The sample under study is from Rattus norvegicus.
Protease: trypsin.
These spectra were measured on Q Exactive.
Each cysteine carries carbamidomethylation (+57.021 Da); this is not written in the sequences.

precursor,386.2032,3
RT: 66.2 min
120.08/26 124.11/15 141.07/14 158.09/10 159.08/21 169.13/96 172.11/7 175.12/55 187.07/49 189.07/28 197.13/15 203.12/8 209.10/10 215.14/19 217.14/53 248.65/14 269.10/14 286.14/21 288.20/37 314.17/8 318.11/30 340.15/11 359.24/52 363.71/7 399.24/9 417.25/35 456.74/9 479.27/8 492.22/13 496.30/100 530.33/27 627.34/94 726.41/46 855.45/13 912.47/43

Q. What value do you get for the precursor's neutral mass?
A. From (m/z − 1.00728) × 3 we get 1155.588 Da.

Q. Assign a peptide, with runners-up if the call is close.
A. IMGEVMHALR
Estimated confidence: almost certain

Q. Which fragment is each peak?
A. y1-NH3 (158.09); internal GE-CO (159.08); y1 (175.12); internal GE (187.07); internal MG (189.07); internal HA (209.10); a2 (217.14); y4 2+ (248.65); internal MH (269.10); internal GEV (286.14); y2 (288.20); y5 2+ (314.17); internal MGE (318.11); internal MHA (340.15); y3 (359.24); y6 2+ (363.71); y8 2+ (456.74); y4-NH3 (479.27); y4 (496.30); y5 (627.34); y6 (726.41); y7 (855.45); y8 (912.47)

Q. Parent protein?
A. LIM domain binding 3 (Ldb3, A0A096MJ01), residues 661 to 670; the same sequence is also encoded elsewhere (other genes: 1).